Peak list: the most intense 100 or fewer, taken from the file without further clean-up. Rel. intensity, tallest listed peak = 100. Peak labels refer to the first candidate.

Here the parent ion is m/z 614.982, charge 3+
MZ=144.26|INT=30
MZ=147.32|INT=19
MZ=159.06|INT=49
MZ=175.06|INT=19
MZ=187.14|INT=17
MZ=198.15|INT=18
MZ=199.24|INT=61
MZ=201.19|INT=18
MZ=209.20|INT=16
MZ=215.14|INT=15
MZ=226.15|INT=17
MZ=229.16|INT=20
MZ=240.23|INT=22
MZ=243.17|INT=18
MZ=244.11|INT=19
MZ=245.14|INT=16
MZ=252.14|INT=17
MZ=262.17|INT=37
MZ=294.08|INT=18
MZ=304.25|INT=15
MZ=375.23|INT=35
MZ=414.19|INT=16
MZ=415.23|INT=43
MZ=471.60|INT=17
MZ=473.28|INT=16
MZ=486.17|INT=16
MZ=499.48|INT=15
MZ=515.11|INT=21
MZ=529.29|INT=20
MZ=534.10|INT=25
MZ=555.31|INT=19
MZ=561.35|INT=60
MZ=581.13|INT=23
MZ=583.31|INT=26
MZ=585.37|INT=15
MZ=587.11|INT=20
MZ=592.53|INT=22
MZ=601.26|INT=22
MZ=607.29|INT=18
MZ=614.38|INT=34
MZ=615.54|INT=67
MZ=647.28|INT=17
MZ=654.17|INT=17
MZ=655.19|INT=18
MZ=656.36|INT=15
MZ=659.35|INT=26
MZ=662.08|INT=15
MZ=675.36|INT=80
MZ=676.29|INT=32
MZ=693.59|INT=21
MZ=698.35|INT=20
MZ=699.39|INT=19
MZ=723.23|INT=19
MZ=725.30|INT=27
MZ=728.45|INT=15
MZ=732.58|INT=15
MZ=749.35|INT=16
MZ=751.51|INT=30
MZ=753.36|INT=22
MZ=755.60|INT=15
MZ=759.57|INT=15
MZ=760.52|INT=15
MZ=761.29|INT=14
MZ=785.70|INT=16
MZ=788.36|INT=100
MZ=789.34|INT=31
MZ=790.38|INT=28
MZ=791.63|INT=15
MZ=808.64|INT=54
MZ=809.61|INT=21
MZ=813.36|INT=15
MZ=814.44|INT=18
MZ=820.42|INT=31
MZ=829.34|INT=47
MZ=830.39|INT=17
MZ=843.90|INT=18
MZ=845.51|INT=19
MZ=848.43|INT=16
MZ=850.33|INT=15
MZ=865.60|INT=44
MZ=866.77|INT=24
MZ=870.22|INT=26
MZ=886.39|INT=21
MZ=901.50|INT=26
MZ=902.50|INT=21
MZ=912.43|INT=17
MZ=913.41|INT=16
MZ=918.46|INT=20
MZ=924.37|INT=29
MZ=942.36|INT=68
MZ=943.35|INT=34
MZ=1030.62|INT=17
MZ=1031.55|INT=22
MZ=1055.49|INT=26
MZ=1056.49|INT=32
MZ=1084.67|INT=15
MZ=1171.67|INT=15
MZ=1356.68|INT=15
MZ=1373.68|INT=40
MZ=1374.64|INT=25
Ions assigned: 262.17 -> y2, 375.23 -> y3, 561.35 -> y4, 675.36 -> y5, 788.36 -> y6, 901.50 -> y7, 1030.62 -> y8, 1373.68 -> y10, 751.51 -> y11²⁺, 808.64 -> y12²⁺, 865.60 -> y13²⁺, 698.35 -> b5, 813.36 -> b6, 942.36 -> b7, 1055.49 -> b8, 791.63 -> b12²⁺, 244.11 -> y2-H2O, 1356.68 -> y10-NH3, 209.20 -> b2-H2O, 199.24 -> a2, 159.06 -> imm. W, 676.29 -> y5 13C, 789.34 -> y6 13C, 943.35 -> b7 13C, 1374.64 -> y10 13C
Sequence: ILDKC(+125.05)N(+0.98)EIINWLDK
Reliability: secure
PTMs: N-ethylmaleimide on C5 and deamidation on N6 | Theoretical neutral mass: 1841.9233 Da | Protein match: Heat shock cognate 71 kDa protein (HSPA8, P11142) | Protein's organism: Homo sapiens

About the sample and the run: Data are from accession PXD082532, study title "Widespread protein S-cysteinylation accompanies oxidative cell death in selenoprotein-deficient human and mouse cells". The study covers Homo sapiens and Mus musculus. Sample details: extract: in-gel tryptic digest. The enzyme used for digestion was trypsin. Measured on Orbitrap Fusion Lumos (HCD). Fragment masses are of low resolution, good to about 0.5 m/z.